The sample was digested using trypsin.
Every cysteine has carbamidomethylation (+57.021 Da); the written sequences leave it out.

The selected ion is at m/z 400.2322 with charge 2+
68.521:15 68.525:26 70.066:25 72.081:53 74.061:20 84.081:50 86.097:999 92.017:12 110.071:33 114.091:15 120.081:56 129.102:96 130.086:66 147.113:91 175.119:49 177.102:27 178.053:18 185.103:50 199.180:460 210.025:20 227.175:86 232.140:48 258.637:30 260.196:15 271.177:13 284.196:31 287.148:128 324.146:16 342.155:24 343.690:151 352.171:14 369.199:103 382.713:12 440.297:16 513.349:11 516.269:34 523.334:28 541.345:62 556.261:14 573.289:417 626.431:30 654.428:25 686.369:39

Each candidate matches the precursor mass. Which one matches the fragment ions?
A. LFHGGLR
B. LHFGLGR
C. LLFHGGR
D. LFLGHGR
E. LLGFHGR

Candidate E.

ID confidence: 0.95
Fragment ions: immonium L/I (86.097) | immonium H (110.071) | immonium F (120.081) | y1 (175.119) | a2 (199.180) | b2 (227.175) | y2 (232.140) | y4 2+ (258.637) | b3 (284.196) | y5 2+ (287.148) | int(GFH) (342.155) | y6 2+ (343.690) | y3-NH3 (352.171) | y3 (369.199) | y4 (516.269) | y5-NH3 (556.261) | y5 (573.289) | y6 (686.369)